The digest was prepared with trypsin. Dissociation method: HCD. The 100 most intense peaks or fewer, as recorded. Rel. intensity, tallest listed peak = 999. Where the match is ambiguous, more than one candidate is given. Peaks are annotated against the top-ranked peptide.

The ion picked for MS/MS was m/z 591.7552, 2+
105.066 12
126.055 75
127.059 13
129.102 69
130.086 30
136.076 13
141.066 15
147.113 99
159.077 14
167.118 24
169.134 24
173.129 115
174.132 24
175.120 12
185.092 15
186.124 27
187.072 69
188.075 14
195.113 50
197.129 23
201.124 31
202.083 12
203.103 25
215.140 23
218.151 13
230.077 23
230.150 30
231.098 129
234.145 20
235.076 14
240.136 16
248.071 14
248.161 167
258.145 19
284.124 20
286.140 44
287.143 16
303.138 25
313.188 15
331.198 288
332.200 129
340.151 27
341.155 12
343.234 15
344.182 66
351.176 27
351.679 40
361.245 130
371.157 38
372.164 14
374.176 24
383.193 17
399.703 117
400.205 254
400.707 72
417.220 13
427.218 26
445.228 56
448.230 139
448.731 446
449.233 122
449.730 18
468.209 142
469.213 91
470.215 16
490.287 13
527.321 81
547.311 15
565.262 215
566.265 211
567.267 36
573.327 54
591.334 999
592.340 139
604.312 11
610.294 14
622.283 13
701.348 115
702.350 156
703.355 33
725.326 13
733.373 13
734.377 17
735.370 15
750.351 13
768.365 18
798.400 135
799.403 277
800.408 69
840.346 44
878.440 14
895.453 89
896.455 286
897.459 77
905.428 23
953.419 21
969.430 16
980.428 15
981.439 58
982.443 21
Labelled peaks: Imm-Y at 136.08, y1 at 175.12, a2 at 202.08, b2 at 230.08, y8-H2O^2+ at 468.21, y5 at 610.29, y6 at 725.33, y7 at 840.35, y8 at 953.42
Candidate: NDIDDNSAYR [very likely]
Mods: none; Molecular formula: C47H71N15O21; Precursor error: +0.8 ppm; Share of listed intensity explained: 4%; Bonds covered: 5 of 9; Order not shown by the fragments: N1-D2, N6-Y9
Looks chimeric with: ADVPPPSADPSK (2+), giving y1 at 147.11, b2 at 187.07, y2 at 234.15, b3 at 286.14, y3 at 331.20, b4 at 383.19, y7 at 701.35, b8 at 735.37, y8 at 798.40, y9 at 895.45